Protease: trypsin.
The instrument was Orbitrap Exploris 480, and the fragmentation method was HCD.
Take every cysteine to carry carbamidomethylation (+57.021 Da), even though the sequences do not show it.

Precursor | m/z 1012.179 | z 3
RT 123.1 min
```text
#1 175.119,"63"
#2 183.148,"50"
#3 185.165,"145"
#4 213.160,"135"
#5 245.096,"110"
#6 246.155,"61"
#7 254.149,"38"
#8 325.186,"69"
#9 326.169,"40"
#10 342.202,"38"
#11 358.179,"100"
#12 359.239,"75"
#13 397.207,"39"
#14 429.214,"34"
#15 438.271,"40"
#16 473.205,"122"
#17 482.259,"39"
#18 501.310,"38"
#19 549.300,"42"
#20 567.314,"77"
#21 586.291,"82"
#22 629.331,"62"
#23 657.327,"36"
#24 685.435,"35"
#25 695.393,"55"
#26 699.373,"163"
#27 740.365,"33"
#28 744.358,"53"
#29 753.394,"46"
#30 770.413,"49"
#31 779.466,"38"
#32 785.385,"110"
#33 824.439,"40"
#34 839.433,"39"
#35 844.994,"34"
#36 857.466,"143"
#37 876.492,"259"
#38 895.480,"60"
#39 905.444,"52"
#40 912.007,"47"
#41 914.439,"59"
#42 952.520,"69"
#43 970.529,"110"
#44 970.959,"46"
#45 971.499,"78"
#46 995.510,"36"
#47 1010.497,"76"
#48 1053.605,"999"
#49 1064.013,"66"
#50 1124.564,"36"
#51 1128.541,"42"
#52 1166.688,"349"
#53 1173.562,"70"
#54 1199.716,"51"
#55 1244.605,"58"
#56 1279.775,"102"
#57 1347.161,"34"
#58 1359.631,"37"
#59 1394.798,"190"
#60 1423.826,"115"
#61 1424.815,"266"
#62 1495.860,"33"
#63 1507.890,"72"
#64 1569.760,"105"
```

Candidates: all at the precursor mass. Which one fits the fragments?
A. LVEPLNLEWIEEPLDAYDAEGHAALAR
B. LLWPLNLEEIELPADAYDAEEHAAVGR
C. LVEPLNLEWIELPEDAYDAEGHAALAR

Choose A, LVEPLNLEWIEEPLDAYDAEGHAALAR. Matching b and y ions: 21 for A, 1 for B and 19 for C.

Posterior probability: 99%
Explained peaks: 175.119 [y1]; 185.165 [a2]; 213.160 [b2]; 246.155 [y2]; 325.186 [PLN internal]; 326.169 [VEP internal]; 342.202 [b3]; 359.239 [y3]; 397.207 [PLDA internal]; 429.214 [LEW internal]; 438.271 [PLNL internal]; 501.310 [y5]; 567.314 [PLNLE internal]; 695.393 [y7]; 753.394 [PLNLEW internal]; 779.466 [b7]; 785.385 [y15^2]; 824.439 [y8]; 895.480 [y9]; 914.439 [y17^2]; 970.959 [y18^2]; 1010.497 [y10]; 1064.013 [y19^2]; 1128.541 [y20^2]; 1173.562 [y11]; 1244.605 [y12]; 1347.161 [y24^2]; 1359.631 [y13]; 1569.760 [y15]
Probably co-isolated: VTAPM(+15.99)IDILPVGDAAAIIAR, charge 2, m/z 1012.07; its peaks: 629.331 [b6]; 685.435 [y7]; 744.358 [b7]; 970.529 [b9]; 1053.605 [y11]; 1166.688 [y12]; 1279.775 [y13]; 1394.798 [y14]; 1507.890 [y15]